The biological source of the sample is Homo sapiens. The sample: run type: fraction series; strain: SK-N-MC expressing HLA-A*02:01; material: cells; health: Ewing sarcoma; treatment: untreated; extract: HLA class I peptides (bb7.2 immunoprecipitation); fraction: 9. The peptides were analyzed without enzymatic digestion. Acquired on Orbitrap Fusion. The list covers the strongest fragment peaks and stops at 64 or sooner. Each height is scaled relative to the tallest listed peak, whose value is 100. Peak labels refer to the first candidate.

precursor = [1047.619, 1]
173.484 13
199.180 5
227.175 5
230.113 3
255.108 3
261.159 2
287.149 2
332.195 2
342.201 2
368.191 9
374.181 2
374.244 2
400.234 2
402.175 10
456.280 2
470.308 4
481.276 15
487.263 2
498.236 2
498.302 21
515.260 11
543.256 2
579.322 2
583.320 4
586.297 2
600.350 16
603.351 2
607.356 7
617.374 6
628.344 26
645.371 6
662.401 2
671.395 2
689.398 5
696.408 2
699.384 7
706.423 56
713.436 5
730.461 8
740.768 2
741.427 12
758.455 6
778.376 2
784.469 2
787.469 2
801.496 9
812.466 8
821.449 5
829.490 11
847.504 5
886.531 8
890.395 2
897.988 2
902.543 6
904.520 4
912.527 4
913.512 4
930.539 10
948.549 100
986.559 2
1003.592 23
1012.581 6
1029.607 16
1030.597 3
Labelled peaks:
706.423	y6
821.449	y7 +D
227.175	b2 +LL
342.201	b3 +D
498.302	b4 +R
645.371	b5 +F
758.455	b6 +L
829.490	b7 +A
930.539	b8 +T
689.398	y6-NH3
481.276	b4-NH3
628.344	b5-NH3
741.427	b6-NH3
812.466	b7-NH3
912.527	b8-H2O
913.512	b8-NH3
199.180	a2
470.308	a4
617.374	a5
730.461	a6
801.496	a7
902.543	a8
1029.607	p-H2O
1030.597	p-NH3
261.159	int(FL)
332.195	int(FLA)
Assignment: LLDRFLATV - confident
Monoisotopic mass: 1046.6124 Da
Intensity explained: 48%
Backbone bonds with an ion: 7 of 8
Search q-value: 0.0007
Organism: Homo sapiens
Neutral mass: 1046.612 Da